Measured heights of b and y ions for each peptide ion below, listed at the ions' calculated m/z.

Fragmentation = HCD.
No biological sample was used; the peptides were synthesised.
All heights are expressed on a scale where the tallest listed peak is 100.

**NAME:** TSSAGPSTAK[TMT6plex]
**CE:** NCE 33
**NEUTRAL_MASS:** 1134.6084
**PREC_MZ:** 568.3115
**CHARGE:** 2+
     mass rel. int. annotation
  189.087        15        b2
  276.119         8        b3
  366.726        55      y5²⁺
  376.276        45        y1
  395.237        14      y6²⁺
  404.178         3        b5
  447.313        58        y2
  474.272         4      y8²⁺
  548.361        48        y3
  635.393        34        y4
  732.445       100        y5
  789.467        89        y6
  860.504        18        y7
  947.536         3        y8

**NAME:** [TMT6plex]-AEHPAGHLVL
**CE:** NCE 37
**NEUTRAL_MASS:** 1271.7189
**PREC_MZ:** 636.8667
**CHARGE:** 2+
     mass rel. int. annotation
  231.170         2        y2
  301.207         3        b1
  368.203        12      b5²⁺
  396.714        22      b6²⁺
  430.250        18        b2
  465.243       100      b7²⁺
  481.313         1        y4
  521.785        25      b8²⁺
  567.309        51        b3
  571.319         7      b9²⁺
  664.362         4        b4
  706.425         2        y7
  735.399        16        b5
  792.420        28        b6
  929.479         3        b7

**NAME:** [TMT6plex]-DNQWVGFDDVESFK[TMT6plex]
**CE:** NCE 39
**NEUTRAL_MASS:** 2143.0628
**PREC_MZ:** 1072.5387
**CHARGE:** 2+
     mass rel. int. annotation
  345.197        50        b1
  376.276        59        y1
  459.240        38        b2
  523.344        29        y2
  587.299       100        b3
  610.376        51        y3
  739.419        24        y4
  773.378        68        b4
  838.487        30        y5
  872.446        38        b5
  929.468        15        b6
  953.514        20        y6
 1068.541        11        y7
 1076.536         5        b7
 1191.563        10        b8
 1215.609         6        y8
 1272.631        33        y9
 1306.590        18        b9
 1371.699        13       y10
 1405.659         2       b10
 1534.701         3       b11
 1557.779         5       y11
 1799.880         1       y13

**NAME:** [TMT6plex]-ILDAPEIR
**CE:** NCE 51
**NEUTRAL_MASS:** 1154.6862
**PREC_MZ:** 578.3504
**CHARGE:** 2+
     mass rel. int. annotation
  175.119        84        y1
  288.203        64        y2
  343.254        37        b1
  417.246         2        y3
  456.338        15        b2
  514.298         8        y4
  571.365       100        b3
  585.336        32        y5
  642.402        22        b4
  700.362         1        y6
  739.455         2        b5

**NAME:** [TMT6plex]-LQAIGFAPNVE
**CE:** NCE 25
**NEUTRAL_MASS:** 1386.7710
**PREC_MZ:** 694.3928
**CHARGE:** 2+
     mass rel. int. annotation
  148.060         2        y1
  247.129         8        y2
  343.254         1        b1
  361.172         2        y3
  458.225        60        y4
  471.313         2        b2
  529.262        10        y5
  542.350         4        b3
  655.434        12        b4
  712.456         8        b5
  859.524        26        b6
  930.561       100        b7
 1141.657         9        b9

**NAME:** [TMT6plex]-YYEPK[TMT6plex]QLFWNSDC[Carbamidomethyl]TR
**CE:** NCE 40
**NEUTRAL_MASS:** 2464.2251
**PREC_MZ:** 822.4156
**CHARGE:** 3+
     mass rel. int. annotation
  175.119       100        y1
  276.167        12        y2
  393.234        69        b1
  436.197        96        y3
  551.224        10        y4
  556.297        47        b2
  570.329        28      b5²⁺
  634.358        43      b6²⁺
  638.256        10        y5
  685.339        84        b3
  690.900        36      b7²⁺
  752.299        17        y6
  764.434        35      b8²⁺
  782.392         8        b4
  857.474         8      b9²⁺
  890.954        41     y12²⁺
  938.378        31        y7
 1015.525         7     b12²⁺
 1037.007         8     y14²⁺
 1085.447        37        y8
 1198.531        21        y9
 1326.590        14       y10

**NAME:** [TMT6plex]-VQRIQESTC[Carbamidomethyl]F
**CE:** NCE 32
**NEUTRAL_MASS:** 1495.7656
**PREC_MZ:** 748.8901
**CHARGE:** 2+
     mass rel. int. annotation
  166.086        10        y1
  326.117        52        y2
  329.239        17        b1
  427.774        12      b5²⁺
  457.297         8        b2
  492.295        42      b6²⁺
  535.811        23      b7²⁺
  586.335        43      b8²⁺
  613.398        17        b3
  666.351       100      b9²⁺
  854.541        11        b5
  983.584        29        b6
 1070.616        23        b7
 1168.542        38        y9
 1171.663        28        b8

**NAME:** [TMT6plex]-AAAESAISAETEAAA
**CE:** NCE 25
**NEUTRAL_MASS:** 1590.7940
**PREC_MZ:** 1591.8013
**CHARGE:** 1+
     mass rel. int. annotation
  301.207         6        b1
  372.244         9        b2
  443.282        13        b3
  572.324        24        b4
  659.356        16        b5
  730.393        45        b6
  843.477       100        b7
  930.509        48        b8
 1001.547        27        b9
 1130.589        63       b10
 1231.637        25       b11
 1360.679        67       b12
 1431.716        92       b13
 1502.754        85       b14

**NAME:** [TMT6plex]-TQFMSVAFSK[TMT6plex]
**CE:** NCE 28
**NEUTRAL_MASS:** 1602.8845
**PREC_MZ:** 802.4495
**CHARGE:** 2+
     mass rel. int. annotation
  331.218        68        b1
  376.276        58        y1
  459.276        61        b2
  463.308        72        y2
  606.345        57        b3
  610.376        65        y3
  681.413       100        y4
  737.385        59        b4
  824.417        46        b5
  867.514        61        y6
  923.486        49        b6
  994.523        42        b7
  998.554        42        y7
 1141.591        28        b8
 1145.623        30        y8
 1228.623        16        b9
 1273.681        26        y9

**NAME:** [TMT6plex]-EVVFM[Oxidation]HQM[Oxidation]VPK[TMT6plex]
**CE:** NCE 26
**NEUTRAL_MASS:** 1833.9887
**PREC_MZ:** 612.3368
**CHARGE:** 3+
     mass rel. int. annotation
  237.168         2      y2²⁺
  359.213         3        b1
  376.276         6        y1
  424.249         9      y5²⁺
  458.281         3        b2
  473.328       100        y2
  492.779        14      y6²⁺
  494.760        13      b6²⁺
  557.350         7        b3
  558.789        43      b7²⁺
  566.296         2      y7²⁺
  572.397        20        y3
  632.307        35      b8²⁺
  639.830         1      y8²⁺
  681.841        31      b9²⁺
  689.365         1      y9²⁺
  704.418        11        b4
  719.432        26        y4
  738.899         2     y10²⁺
  847.491         7        y5
  851.453        15        b5
  984.550         1        y6
  988.512        11        b6

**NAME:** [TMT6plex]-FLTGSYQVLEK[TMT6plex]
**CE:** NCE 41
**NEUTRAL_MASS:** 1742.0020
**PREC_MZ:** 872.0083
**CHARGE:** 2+
     mass rel. int. annotation
  376.276        51        y1
  377.239       100        b1
  490.323        40        b2
  505.318        27        y2
  591.370        19        b3
  618.402        26        y3
  648.392        16        b4
  717.471        11        y4
  735.424        27        b5
  845.529         5        y5
  898.487        13        b6
 1008.593         4        y6
 1026.546        24        b7
 1095.625         2        y7
 1125.614         7        b8
 1152.646         3        y8
 1238.698         2        b9
 1253.694         3        y9
 1366.778         2       y10

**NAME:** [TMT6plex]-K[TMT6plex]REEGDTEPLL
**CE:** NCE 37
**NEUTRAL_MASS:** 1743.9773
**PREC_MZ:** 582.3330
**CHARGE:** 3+
     mass rel. int. annotation
  132.102        17        y1
  245.186         8        y2
  294.218         3      b1²⁺
  342.239        12        y3
  372.268         4      b2²⁺
  436.790         3      b3²⁺
  529.822         3      b5²⁺
  587.335        85      b6²⁺
  587.428         3        b1
  637.859        27      b7²⁺
  702.380       100      b8²⁺
  750.907        19      b9²⁺
  807.449         3     b10²⁺